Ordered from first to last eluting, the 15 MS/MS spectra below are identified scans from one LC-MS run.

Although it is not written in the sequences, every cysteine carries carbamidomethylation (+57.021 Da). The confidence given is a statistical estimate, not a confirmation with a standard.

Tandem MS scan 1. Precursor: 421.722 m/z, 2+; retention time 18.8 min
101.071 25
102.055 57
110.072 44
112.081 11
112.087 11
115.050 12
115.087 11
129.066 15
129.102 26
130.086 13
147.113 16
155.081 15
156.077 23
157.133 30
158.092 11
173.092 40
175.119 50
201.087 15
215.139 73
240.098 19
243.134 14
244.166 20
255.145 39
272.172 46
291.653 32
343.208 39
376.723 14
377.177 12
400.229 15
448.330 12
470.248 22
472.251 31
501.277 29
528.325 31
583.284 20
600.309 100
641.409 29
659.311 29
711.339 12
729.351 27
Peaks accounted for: 175.119 = y_1 +R; 272.172 = y_2 +P; 343.208 = y_3 +A; 472.251 = y_4 +E; 600.309 = y_5 +Q; 729.351 = y_6 +E; 243.134 = b_2 +LE; 158.092 = y_1-17; 255.145 = y_2-17; 583.284 = y_5-17; 291.653 = y_5-18^2; 711.339 = y_6-18; 215.139 = a_2; 173.092 = int EA-28; 201.087 = int EA; 101.071 = imm Q; 102.055 = imm E; 112.087 = imm R-17
Best match: LEQEAPR
How sure: very high

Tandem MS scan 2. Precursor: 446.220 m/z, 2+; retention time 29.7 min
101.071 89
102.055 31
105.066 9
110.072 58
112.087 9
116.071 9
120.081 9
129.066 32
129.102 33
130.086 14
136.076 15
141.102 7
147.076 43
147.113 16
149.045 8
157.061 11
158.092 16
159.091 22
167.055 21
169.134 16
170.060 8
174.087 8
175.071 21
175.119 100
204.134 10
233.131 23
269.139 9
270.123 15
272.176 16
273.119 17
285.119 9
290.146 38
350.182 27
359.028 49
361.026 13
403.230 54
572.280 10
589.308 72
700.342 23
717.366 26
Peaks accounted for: 175.119 = y_1 +R; 290.146 = y_2 +D; 403.230 = y_3 +I; 589.308 = y_4 +W; 717.366 = y_5 +Q; 175.071 = b_2 +SS; 158.092 = y_1-17; 273.119 = y_2-17; 572.280 = y_4-17; 700.342 = y_5-17; 350.182 = y_5-18^2; 157.061 = b_2-18; 285.119 = b_3-18; 147.076 = a_2; 101.071 = imm Q; 112.087 = imm R-17; 159.091 = imm W
Best match: SSQWIDR
How sure: very high

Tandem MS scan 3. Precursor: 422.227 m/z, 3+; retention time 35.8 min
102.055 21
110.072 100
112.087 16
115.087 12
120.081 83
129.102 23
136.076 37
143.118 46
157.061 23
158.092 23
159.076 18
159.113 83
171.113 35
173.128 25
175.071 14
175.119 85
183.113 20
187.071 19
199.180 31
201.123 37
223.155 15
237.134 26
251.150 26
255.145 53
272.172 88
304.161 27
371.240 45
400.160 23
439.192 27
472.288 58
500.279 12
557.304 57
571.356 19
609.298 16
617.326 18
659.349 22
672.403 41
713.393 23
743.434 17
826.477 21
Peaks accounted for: 175.119 = y_1 +R; 272.172 = y_2 +P; 371.240 = y_3 +V; 500.279 = y_4 +E; 557.304 = y_5 +G; 713.393 = y_7 +GV; 826.477 = y_8 +L; 439.192 = b_4; 609.298 = b_6 +LG; 158.092 = y_1-17; 255.145 = y_2-17; 175.071 = a_2; 143.118 = int LG-28; 159.076 = int GE-28; 171.113 = int LG; 187.071 = int GE; 223.155 = int HL-28; 237.134 = int VH; 251.150 = int HL; 102.055 = imm E; 110.072 = imm H; 112.087 = imm R-17
Best match: SDVHLGVGEVPR
How sure: very high

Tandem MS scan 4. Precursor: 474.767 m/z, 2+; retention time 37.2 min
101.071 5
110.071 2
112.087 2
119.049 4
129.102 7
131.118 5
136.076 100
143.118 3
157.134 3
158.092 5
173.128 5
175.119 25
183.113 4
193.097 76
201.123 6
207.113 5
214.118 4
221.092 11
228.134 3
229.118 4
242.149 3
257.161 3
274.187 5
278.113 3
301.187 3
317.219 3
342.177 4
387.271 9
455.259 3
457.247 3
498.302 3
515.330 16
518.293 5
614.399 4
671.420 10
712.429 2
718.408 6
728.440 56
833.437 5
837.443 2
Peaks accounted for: 175.119 = y_1 +R; 274.187 = y_2 +V; 387.271 = y_3 +L; 515.330 = y_4 +Q; 614.399 = y_5 +V; 671.420 = y_6 +G; 728.440 = y_7 +G; 221.092 = b_2 +GY; 278.113 = b_3 +G; 158.092 = y_1-17; 257.161 = y_2-17; 498.302 = y_4-17; 193.097 = a_2; 214.118 = int GGV; 228.134 = int VQ; 242.149 = int QL; 342.177 = int GGVQ; 101.071 = imm Q; 112.087 = imm R-17; 136.076 = imm Y
Best match: GYGGVQLVR
How sure: very high

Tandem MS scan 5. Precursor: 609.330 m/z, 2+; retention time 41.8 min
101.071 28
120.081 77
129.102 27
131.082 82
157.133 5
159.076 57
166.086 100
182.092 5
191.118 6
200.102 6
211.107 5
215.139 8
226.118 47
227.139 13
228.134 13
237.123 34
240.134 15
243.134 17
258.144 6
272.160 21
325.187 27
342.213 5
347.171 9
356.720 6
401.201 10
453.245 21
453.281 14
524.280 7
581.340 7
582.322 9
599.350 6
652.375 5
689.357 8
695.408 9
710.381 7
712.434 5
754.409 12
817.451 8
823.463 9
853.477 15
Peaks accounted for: 166.086 = y_1 +F; 237.123 = y_2 +A; 689.357 = y_6; 817.451 = y_7 +K; 159.076 = b_2 +SA; 272.160 = b_3 +L; 401.201 = b_4 +E; 754.409 = b_7 +KPQ; 853.477 = b_8 +V; 347.171 = y_3-18; 131.082 = a_2; 200.102 = int QA; 215.139 = int LE-28; 226.118 = int PQ; 228.134 = int QV; 240.134 = int EK-18; 243.134 = int LE; 258.144 = int EK; 325.187 = int PQV; 453.245 = int PQVQ; 453.281 = int KPQV; 524.280 = int PQVQA; 101.071 = imm Q; 120.081 = imm F
Best match: SALEKPQVQAF
How sure: very high

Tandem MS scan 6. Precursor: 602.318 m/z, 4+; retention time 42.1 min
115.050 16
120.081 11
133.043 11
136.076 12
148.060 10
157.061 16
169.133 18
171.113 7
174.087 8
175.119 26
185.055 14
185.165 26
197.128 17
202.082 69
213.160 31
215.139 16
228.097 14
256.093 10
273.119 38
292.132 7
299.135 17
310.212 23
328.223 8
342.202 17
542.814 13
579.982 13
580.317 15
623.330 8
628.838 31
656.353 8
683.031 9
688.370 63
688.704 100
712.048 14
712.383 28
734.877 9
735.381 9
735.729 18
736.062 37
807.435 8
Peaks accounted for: 175.119 = y_1 +R; 542.814 = y_9^2; 628.838 = y_11^2 +GD; 734.877 = y_13^2 +PD; 579.982 = y_15^3 +LR; 688.370 = y_18^3 +PVE; 712.048 = y_19^3 +A; 735.729 = y_20^3 +A; 202.082 = b_2 +SN; 273.119 = b_3 +A; 185.055 = b_2-17; 256.093 = b_3-17; 174.087 = a_2; 342.202 = int VEL; 580.317 = y_15^3 M+1; 688.704 = y_18^3 M+1; 712.383 = y_19^3 M+1; 735.381 = y_13^2 M+1; 736.062 = y_20^3 M+1
Best match: SNAAPVELRPDGDRDQVQAVIR
How sure: high

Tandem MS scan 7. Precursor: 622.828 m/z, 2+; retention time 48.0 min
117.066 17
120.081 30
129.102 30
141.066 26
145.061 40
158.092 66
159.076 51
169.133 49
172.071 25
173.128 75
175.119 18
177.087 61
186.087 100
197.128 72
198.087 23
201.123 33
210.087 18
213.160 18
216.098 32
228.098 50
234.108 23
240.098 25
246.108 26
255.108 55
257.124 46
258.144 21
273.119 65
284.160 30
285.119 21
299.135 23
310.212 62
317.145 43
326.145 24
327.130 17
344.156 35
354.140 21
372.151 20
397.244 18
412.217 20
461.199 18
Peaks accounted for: 177.087 = y_2 +SA; 234.108 = y_3 +G; 186.087 = b_2 +NA; 257.124 = b_3 +A; 344.156 = b_4 +S; 159.076 = y_2-18; 216.098 = y_3-18; 317.145 = y_4-18; 461.199 = y_6-18; 240.098 = b_3-17; 326.145 = b_4-18; 327.130 = b_4-17; 158.092 = a_2; 228.098 = int GST-18; 246.108 = int GST; 258.144 = int IGS; 284.160 = int SPV; 310.212 = int PVL; 397.244 = int SPVL
Best match: NAASPVLIGSTGSA
How sure: high

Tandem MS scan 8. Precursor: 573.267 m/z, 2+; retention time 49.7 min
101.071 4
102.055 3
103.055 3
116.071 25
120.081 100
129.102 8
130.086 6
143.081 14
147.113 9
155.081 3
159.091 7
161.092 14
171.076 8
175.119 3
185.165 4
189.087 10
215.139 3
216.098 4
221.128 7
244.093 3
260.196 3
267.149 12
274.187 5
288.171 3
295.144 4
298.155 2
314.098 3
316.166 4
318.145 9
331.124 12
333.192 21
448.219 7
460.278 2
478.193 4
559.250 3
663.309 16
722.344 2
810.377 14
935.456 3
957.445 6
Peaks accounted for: 147.113 = y_1 +K; 333.192 = y_2 +W; 448.219 = y_3 +D; 663.309 = y_5 +SQ; 810.377 = y_6 +F; 957.445 = y_7 +F; 189.087 = b_2 +ST; 129.102 = y_1-18; 130.086 = y_1-17; 316.166 = y_2-17; 559.250 = y_4-17; 171.076 = b_2-18; 318.145 = b_3-18; 161.092 = a_2; 216.098 = int SQ; 244.093 = int QD; 267.149 = int FF-28; 295.144 = int FF; 331.124 = int SQD; 478.193 = int FSQD; 101.071 = imm Q; 120.081 = imm F; 159.091 = imm W
Best match: STFFSQDWK
How sure: very high

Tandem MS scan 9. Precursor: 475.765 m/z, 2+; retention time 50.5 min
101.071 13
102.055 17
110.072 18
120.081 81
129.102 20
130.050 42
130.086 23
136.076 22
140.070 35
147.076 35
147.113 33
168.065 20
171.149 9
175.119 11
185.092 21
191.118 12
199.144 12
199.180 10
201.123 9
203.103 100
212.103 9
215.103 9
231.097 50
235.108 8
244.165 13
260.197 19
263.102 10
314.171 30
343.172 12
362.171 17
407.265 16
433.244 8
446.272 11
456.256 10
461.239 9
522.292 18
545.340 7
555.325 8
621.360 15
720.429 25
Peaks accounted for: 147.113 = y_1 +K; 260.197 = y_2 +L; 407.265 = y_3 +F; 522.292 = y_4 +D; 621.360 = y_5 +V; 720.429 = y_6 +V; 231.097 = b_2 +TE; 129.102 = y_1-18; 130.086 = y_1-17; 203.103 = a_2; 171.149 = int VV-28; 199.144 = int VV; 215.103 = int VD; 235.108 = int DF-28; 263.102 = int DF; 314.171 = int VVD; 362.171 = int VDF; 461.239 = int VVDF; 102.055 = imm E; 120.081 = imm F
Best match: TEVVDFLK
How sure: very high

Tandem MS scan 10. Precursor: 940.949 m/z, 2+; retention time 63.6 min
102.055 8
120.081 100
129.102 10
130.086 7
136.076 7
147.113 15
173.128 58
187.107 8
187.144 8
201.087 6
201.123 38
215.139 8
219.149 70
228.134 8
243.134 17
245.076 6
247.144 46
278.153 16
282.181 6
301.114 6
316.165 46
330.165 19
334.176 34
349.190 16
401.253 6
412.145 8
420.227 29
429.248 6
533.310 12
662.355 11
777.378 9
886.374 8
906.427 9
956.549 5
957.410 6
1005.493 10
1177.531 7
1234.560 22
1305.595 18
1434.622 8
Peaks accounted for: 147.113 = y_1 +K; 278.153 = y_2 +M; 349.190 = y_3 +A; 420.227 = y_4 +A; 533.310 = y_5 +L; 662.355 = y_6 +E; 777.378 = y_7 +D; 906.427 = y_8 +E; 1005.493 = y_9 +V; 1177.531 = y_11 +GD; 1234.560 = y_12 +G; 1305.595 = y_13 +A; 247.144 = b_2 +FV; 334.176 = b_3 +S; 129.102 = y_1-18; 130.086 = y_1-17; 316.165 = b_3-18; 429.248 = b_4-18; 219.149 = a_2; 173.128 = int SL-28; 187.107 = int VS; 201.087 = int EA; 201.123 = int SL; 215.139 = int LE-28; 243.134 = int LE; 245.076 = int ED; 301.114 = int AGGD; 330.165 = int SLE; 102.055 = imm E; 120.081 = imm F
Best match: FVSLEAGGDVEDELAAMK
How sure: very high

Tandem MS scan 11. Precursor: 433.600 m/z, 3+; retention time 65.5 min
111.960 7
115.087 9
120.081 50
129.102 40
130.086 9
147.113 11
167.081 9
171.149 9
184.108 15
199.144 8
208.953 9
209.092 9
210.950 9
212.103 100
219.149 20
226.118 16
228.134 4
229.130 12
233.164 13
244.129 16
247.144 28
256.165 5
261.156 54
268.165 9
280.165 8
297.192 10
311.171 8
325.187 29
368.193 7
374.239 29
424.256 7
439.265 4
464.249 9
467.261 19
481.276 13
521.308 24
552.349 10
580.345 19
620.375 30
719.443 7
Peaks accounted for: 147.113 = y_1 +K; 261.156 = y_2 +N; 374.239 = y_3 +L; 521.308 = y_4 +F; 620.375 = y_5 +V; 719.443 = y_6 +V; 256.165 = b_3 +VGV; 467.261 = b_5 +PN; 580.345 = b_6 +I; 130.086 = y_1-17; 244.129 = y_2-17; 129.102 = a_2; 439.265 = a_5; 552.349 = a_6; 171.149 = int VV-28; 184.108 = int PN-28; 199.144 = int VV; 212.103 = int PN; 219.149 = int VF-28; 228.134 = int NI; 247.144 = int VF; 311.171 = int VPN; 325.187 = int PNI; 368.193 = int GVPN; 424.256 = int VPNI; 120.081 = imm F
Best match: VGVPNIVVFLNK
How sure: very high

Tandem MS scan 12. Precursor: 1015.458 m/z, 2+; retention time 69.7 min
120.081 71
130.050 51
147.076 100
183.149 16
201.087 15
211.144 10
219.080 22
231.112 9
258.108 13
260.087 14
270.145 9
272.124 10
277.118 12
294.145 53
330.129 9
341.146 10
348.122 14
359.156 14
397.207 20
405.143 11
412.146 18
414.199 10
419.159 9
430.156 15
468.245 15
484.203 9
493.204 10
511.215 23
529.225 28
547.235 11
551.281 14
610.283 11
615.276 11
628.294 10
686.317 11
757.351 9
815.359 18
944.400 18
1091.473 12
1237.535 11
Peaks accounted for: 147.076 = y_1 +Q; 294.145 = y_2 +F; 1237.535 = y_11; 272.124 = b_3 +VDG; 359.156 = b_4 +S; 547.235 = b_6 +ST; 130.050 = y_1-17; 277.118 = y_2-17; 341.146 = b_4-18; 529.225 = b_6-18; 628.294 = b_7-18; 183.149 = int PI-28; 201.087 = int EA; 211.144 = int PI; 219.080 = int AM[Oxidation]; 258.108 = int GEA; 260.087 = int DGS; 330.129 = int AEE; 348.122 = int EAM[Oxidation]; 397.207 = int PIGE; 405.143 = int GEAM[Oxidation]; 419.159 = int EAM[Oxidation]A; 468.245 = int PIGEA; 615.276 = int PIGEAM[Oxidation]; 120.081 = imm F
Best match: VDGSSTVFPIGEAM[Oxidation]AEEFQ
How sure: high

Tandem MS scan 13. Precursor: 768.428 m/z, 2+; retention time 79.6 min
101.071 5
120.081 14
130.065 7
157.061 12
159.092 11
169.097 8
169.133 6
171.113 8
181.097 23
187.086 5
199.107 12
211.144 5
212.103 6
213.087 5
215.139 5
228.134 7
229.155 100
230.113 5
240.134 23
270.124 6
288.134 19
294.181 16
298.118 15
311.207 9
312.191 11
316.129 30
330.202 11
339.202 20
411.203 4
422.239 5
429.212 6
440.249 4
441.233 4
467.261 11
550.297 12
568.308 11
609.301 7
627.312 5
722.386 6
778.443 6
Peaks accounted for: 229.155 = y_2 +PL; 330.202 = y_3 +T; 316.129 = b_2 +EW; 429.212 = b_3 +L; 627.312 = b_5 +PT; 211.144 = y_2-18; 312.191 = y_3-18; 440.249 = y_4-18; 441.233 = y_4-17; 778.443 = y_8-18; 298.118 = b_2-18; 411.203 = b_3-18; 609.301 = b_5-18; 722.386 = b_6-18; 288.134 = a_2; 169.097 = int PA; 171.113 = int AV; 181.097 = int PT-18; 199.107 = int PT; 212.103 = int QT-18; 215.139 = int TI; 228.134 = int VQ; 230.113 = int QT; 240.134 = int PAA; 339.202 = int PAAV; 467.261 = int PAAVQ; 568.308 = int PAAVQT; 101.071 = imm Q; 159.092 = imm W
Best match: EWLPTIPAAVQTPL
How sure: high

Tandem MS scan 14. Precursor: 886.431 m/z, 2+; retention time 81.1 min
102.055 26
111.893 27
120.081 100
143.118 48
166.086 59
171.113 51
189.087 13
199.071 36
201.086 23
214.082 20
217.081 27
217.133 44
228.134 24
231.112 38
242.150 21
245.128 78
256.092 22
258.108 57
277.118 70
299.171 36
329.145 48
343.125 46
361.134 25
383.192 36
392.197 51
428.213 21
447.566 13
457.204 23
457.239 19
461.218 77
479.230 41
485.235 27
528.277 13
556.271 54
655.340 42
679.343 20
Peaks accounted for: 166.086 = y_1 +F; 171.113 = b_2 +AV; 242.150 = b_3 +A; 299.171 = b_4 +G; 428.213 = b_5 +E; 556.271 = b_7 +AG; 655.340 = b_8 +V; 277.118 = y_2-18; 143.118 = a_2; 528.277 = a_7; 228.134 = int VAG; 258.108 = int AGE; 329.145 = int AGEA; 361.134 = int SGSE; 392.197 = int PFF; 479.230 = int PFFS; 679.343 = int PFFSIS; 102.055 = imm E; 120.081 = imm F
Best match: AVAGEAGVPFFSISGSEF
How sure: high

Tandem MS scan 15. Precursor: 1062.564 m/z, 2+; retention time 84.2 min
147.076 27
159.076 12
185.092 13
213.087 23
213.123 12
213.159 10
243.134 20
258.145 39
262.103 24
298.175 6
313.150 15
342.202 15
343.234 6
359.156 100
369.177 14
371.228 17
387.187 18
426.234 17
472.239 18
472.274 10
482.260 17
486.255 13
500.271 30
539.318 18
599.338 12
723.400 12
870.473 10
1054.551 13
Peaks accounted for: 147.076 = y_1 +Q; 262.103 = y_2 +D; 359.156 = y_3 +P; 472.239 = y_4 +L; 159.076 = b_2 +SA; 258.145 = b_3 +V; 371.228 = b_4 +I; 500.271 = b_5 +E; 599.338 = b_6 +V; 482.260 = b_5-18; 343.234 = a_4; 472.274 = a_5; 185.092 = int PS; 213.087 = int PD; 213.159 = int VI; 243.134 = int IE; 298.175 = int PVT; 313.150 = int PSQ; 342.202 = int VIE; 426.234 = int PSQL; 539.318 = int PSQLL
Best match: SAVIEVPVTPSQLLAM[Oxidation]LPDQ
How sure: high

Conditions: The analysed material came from Synechococcus elongatus PCC 7942 = FACHB-805. The study examines how thylakoid membranes and photosynthetic complexes are formed in the cyanobacterium Synechococcus elongatus PCC 7942. Thylakoid biogenesis was modulated by light: cultures were grown 14 days under growth light or high light, then the high-light culture was moved to low light for 5 days. Thylakoid membrane proteomes were compared across these stages by label-free quantification. Sample conditions: strain: PCC 7942; material: isolated thylakoid membranes; genotype: wild type; medium: BG11; treatment: growth light (40 µmol photons m-2 s-1); time: 14 days. For digestion, trypsin was used. Measurements were performed with Q Exactive as the instrument.